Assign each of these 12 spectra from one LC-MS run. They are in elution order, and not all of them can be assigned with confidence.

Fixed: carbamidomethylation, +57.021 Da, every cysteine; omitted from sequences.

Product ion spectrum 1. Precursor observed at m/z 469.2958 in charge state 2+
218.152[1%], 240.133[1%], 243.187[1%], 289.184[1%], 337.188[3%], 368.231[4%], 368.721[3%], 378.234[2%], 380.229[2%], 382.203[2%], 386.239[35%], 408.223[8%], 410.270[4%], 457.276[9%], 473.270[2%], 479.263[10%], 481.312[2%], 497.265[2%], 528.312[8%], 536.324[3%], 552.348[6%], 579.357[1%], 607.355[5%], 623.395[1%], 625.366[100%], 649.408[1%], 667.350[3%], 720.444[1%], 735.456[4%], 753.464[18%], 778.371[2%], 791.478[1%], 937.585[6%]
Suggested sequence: ALKPAAPAAK
Confidence: almost certain
Mods: none | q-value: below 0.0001 | Protein's organism: Caulobacter vibrioides
Annotation: y7 = 625.366 | y4 = 386.239 | y8 = 753.464 | PAAPAA internal = 479.263 | y5 = 457.276 | y6 = 528.312 | PAAPA internal = 408.223 | p = 937.585 | b6 = 552.348 | y4-18 = 368.231 | b4 = 410.270 | y8-17^2 = 368.721 | PAAP internal = 337.188 | b5 = 481.312 | PAA internal = 240.133 | b8 = 720.444 | y3 = 289.184 | b7 = 649.408 | y2 = 218.152 | b9 = 791.478

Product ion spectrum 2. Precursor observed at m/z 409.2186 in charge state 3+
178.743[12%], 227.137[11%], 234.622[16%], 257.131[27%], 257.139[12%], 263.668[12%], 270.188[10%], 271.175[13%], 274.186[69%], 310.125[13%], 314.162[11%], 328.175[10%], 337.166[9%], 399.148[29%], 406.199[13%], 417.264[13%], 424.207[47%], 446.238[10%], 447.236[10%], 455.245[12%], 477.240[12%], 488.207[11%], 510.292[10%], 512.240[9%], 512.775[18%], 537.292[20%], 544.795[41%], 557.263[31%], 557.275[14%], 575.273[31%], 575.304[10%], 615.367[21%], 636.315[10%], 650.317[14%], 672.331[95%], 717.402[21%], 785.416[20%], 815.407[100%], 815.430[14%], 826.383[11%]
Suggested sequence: HFRLPEGDVR
Confidence: almost certain
Mods: none | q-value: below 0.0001 | Protein's organism: Caulobacter vibrioides
Annotation: y6 = 672.331 | y2 = 274.186 | b3-17 = 424.207 | y9^2 = 544.795 | y5 = 575.273 | y5-18 = 557.263 | PEGD internal = 399.148 | b4-17 = 537.292 | y7 = 785.416 | a2 = 257.139 | y4 = 446.238

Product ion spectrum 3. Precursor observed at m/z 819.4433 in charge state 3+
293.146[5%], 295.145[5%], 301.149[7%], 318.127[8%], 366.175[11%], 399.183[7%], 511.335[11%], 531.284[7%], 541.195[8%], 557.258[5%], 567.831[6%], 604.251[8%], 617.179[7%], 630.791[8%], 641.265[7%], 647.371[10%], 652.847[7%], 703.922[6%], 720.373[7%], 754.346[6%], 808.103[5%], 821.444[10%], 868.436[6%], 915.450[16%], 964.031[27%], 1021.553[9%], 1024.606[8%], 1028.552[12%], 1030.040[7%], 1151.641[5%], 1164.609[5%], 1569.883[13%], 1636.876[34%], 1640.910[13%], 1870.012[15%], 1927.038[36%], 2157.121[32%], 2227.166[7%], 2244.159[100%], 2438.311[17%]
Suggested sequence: VLSTEGTQAYLAAQGVQVEHVKK
Confidence: almost certain
Mods: none | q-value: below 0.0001 | Protein's organism: Caulobacter vibrioides
Annotation: y21 = 2244.159 | y18 = 1927.038 | y20 = 2157.121 | y18^2 = 964.031 | y17 = 1870.012 | y14 = 1569.883 | y15 = 1640.910 | y19^2 = 1028.552 | VEH internal = 366.175 | y4 = 511.335 | y12^2 = 647.371 | STE internal = 318.127 | TQA internal = 301.149 | y21-17 = 2227.166 | y13^2 = 703.922 | y10 = 1151.641

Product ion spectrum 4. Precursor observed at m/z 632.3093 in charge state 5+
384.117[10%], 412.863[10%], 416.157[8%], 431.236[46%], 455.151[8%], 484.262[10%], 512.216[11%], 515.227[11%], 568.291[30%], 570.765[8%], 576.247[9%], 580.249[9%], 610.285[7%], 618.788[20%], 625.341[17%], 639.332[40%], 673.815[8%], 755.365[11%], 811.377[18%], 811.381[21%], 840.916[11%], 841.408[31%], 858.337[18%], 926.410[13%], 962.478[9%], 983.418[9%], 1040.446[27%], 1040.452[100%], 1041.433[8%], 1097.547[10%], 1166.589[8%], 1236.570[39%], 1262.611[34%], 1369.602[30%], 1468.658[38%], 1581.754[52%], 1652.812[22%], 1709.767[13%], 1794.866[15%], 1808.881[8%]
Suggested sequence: IVAFGHVGDGNVHYDVLQPVGGDGDAHGAQR
Confidence: highly likely
Mods: none | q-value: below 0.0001 | Protein's organism: Caulobacter vibrioides
Annotation: y11 = 1040.452 | b15 = 1581.754 | y4 = 431.236 | y6 = 639.332 | y13 = 1236.570 | y5 = 568.291 | y8 = 811.381 | y13^2 = 618.788 | b6 = 625.341 | y9 = 926.410 | y11-17^2 = 512.216 | b16^2 = 840.916 | VHYD internal = 515.227 | y13^3 = 412.863 | y10 = 983.418 | b12 = 1166.589 | HYD internal = 416.157 | y14-18^2 = 673.815 | y13-17^2 = 610.285

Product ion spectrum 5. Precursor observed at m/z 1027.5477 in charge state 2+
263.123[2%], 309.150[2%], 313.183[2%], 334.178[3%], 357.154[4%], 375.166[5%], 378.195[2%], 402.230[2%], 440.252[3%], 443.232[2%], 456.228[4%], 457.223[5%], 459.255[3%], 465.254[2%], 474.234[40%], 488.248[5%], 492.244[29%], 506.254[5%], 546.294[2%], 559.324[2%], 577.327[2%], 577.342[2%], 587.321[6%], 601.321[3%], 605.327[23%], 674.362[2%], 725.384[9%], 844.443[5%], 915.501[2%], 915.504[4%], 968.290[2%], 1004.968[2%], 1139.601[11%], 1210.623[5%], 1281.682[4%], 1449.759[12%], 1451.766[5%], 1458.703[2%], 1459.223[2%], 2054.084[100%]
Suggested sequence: SFVSAIPAAAPEVAAAHFAAR
Confidence: highly likely
Mods: none | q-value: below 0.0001 | Protein's organism: Caulobacter vibrioides
Annotation: p = 2054.084 | b5-18 = 474.234 | b5 = 492.244 | b6 = 605.327 | y15 = 1449.759 | y11 = 1139.601 | y15^2 = 725.384 | b6-18 = 587.321 | y12 = 1210.623 | b9 = 844.443 | y13 = 1281.682 | b3 = 334.178 | y5 = 601.321 | b10 = 915.501

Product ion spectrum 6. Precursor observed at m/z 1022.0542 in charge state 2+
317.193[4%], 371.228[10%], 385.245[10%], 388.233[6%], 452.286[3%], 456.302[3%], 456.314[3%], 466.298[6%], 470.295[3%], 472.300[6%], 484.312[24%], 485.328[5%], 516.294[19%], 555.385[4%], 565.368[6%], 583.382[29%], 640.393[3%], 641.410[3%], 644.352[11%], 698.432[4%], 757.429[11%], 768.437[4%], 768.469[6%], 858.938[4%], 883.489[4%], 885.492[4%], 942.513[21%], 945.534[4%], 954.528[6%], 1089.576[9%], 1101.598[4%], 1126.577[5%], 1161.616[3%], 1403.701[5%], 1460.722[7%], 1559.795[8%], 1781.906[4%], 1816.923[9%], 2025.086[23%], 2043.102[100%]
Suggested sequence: LLTGVVGGADAFGQLQQAAAR
Confidence: almost certain
Mods: none | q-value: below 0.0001 | Protein's organism: Caulobacter vibrioides
Annotation: p = 2043.102 | b6 = 583.382 | b5 = 484.312 | y9 = 942.513 | y5 = 516.294 | y6 = 644.352 | y7 = 757.429 | LTGV internal = 371.228 | b4 = 385.245 | y19 = 1816.923 | y10 = 1089.576 | y16 = 1559.795 | y15 = 1460.722 | y4 = 388.233 | b6-18 = 565.368 | b9 = 768.469 | b5-18 = 466.298 | b11 = 954.528 | y14 = 1403.701 | b12 = 1101.598 | y8 = 885.492 | a6 = 555.385 | y3 = 317.193 | b10 = 883.489 | b7 = 640.393

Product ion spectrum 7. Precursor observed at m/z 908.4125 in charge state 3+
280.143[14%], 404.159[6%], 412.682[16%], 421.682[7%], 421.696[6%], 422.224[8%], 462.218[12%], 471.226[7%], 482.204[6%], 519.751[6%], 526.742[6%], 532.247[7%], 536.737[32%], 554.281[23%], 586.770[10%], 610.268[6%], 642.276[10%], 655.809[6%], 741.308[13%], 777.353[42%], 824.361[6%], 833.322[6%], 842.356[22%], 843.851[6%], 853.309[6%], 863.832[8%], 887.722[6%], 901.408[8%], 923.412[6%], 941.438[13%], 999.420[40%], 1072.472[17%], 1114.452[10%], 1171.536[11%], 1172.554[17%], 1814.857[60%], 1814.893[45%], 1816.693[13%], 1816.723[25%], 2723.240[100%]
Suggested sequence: AAHAAGMMTVMVPDILDPNEEMHDK
Confidence: highly likely
Mods: none | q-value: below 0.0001 | Protein's organism: Caulobacter vibrioides
Annotation: y8 = 999.420 | b11^2 = 536.737 | PDILD internal = 554.281 | b9 = 842.356 | b11 = 1072.472 | b9-18^2 = 412.682 | b3 = 280.143 | b8 = 741.308 | b10 = 941.438 | b10-18^2 = 462.218 | b12 = 1171.536 | y9 = 1114.452 | b10^2 = 471.226 | b9^2 = 421.682 | b9-18 = 824.361 | b7 = 610.268 | b10-18 = 923.412

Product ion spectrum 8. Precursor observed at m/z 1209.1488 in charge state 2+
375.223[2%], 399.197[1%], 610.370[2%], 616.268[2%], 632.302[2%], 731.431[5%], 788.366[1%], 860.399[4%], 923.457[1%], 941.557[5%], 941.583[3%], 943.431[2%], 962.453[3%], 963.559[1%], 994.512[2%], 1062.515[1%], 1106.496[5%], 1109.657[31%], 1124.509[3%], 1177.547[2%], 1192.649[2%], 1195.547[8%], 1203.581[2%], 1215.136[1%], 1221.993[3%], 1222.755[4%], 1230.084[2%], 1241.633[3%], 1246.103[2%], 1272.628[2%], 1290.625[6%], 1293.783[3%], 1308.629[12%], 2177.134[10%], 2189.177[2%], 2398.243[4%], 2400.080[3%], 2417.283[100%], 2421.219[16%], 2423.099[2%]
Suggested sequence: VESSESLQTYAIPAPISGVIVEK
Confidence: highly likely
Mods: none | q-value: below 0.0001 | Protein's organism: Caulobacter vibrioides
Annotation: p = 2417.283 | y11 = 1109.657 | b12 = 1308.629 | b11 = 1195.547 | b12-18 = 1290.625 | y9 = 941.557 | y7 = 731.431 | b10-18 = 1106.496 | b8 = 860.399 | y13 = 1293.783 | b10 = 1124.509 | y3 = 375.223 | b11-18 = 1177.547 | y21 = 2189.177 | b9-18 = 943.431

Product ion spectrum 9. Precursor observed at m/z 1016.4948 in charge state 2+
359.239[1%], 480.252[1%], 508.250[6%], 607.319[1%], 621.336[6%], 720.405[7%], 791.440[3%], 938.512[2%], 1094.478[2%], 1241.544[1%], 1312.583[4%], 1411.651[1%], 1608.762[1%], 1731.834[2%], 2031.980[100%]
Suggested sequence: ALDHALVAFSSDMAEDLAR
Confidence: highly likely
Mods: none | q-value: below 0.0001 | Protein's organism: Caulobacter vibrioides
Annotation: p = 2031.980 | b7 = 720.405 | b6 = 621.336 | b5 = 508.250 | y12 = 1312.583 | b8 = 791.440 | y10 = 1094.478 | b9 = 938.512 | a5 = 480.252 | y11 = 1241.544 | y13 = 1411.651 | y3 = 359.239

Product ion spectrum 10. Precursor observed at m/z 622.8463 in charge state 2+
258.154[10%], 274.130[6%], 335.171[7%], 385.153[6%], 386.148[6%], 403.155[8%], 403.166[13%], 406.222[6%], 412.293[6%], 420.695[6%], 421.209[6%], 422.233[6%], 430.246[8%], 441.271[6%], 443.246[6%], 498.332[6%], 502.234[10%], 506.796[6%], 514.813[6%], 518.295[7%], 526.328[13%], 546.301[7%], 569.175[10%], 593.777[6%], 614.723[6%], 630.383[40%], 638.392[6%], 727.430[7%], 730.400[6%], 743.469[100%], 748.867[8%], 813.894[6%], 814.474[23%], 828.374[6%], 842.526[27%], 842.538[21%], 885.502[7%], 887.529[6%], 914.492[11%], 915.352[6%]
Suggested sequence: TDWVLIDIAAK
Confidence: highly likely
Mods: none | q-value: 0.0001 | Protein's organism: Caulobacter vibrioides
Annotation: y7 = 743.469 | y6 = 630.383 | y8 = 842.538 | b3 = 403.166 | b4 = 502.234 | b3-18 = 385.153 | y9^2 = 514.813 | VLID internal = 441.271

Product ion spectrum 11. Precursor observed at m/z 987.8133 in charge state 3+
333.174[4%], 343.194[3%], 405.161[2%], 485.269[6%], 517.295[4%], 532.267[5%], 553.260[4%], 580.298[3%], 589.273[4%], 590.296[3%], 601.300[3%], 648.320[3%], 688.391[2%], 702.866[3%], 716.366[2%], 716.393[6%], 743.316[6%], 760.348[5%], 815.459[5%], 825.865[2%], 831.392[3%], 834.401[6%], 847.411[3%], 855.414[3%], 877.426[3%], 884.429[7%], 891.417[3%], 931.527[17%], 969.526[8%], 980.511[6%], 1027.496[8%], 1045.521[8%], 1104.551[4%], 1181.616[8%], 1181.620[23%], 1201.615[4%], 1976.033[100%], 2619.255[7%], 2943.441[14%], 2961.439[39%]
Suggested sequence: QTLPLEDHVDFLADDAPDPGVALELDR
Confidence: highly likely
Mods: none | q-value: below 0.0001 | Protein's organism: Caulobacter vibrioides
Annotation: p = 2961.439 | y11 = 1181.616 | y9 = 969.526 | y24 = 2619.255 | y6 = 716.393 | y9^2 = 485.269 | y4 = 532.267 | y7 = 815.459 | b15^2 = 855.414 | b3 = 343.194 | b11^2 = 648.320
Probable co-eluting peptide: TSSEALGNATLPFGLALADK (2+), giving y3 = 333.174 | b4 = 405.161 | y5 = 517.295 | b8 = 760.348 | y9 = 931.527

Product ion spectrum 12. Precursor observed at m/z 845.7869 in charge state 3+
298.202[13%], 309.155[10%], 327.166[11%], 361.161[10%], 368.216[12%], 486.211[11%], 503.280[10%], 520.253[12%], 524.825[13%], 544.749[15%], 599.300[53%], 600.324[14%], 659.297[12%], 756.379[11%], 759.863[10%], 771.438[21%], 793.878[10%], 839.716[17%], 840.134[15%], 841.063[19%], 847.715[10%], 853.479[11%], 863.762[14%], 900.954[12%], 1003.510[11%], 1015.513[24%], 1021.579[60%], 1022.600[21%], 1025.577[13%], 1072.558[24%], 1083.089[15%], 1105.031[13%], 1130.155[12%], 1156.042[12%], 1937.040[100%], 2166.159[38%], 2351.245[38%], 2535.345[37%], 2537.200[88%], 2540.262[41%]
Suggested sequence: ALDADLPVIMISGHGNIETAVSAIK
Confidence: about even
Annotation: y19 = 1937.040 | b6 = 599.300 | y23 = 2351.245 | p = 2535.345 | y21^2 = 1083.089 | y20^2 = 1025.577 | b5 = 486.211

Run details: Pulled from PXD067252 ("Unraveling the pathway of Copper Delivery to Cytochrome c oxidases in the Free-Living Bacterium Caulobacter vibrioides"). Sample source (organism): Caulobacter vibrioides NA1000. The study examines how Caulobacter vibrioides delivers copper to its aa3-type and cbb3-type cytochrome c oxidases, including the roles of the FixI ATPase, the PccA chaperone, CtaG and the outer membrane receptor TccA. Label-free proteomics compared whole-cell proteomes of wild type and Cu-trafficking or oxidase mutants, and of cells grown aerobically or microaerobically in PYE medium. The sample: strain: NA1000; material: whole cells. The protease here was trypsin. Instrument used: timsTOF Pro.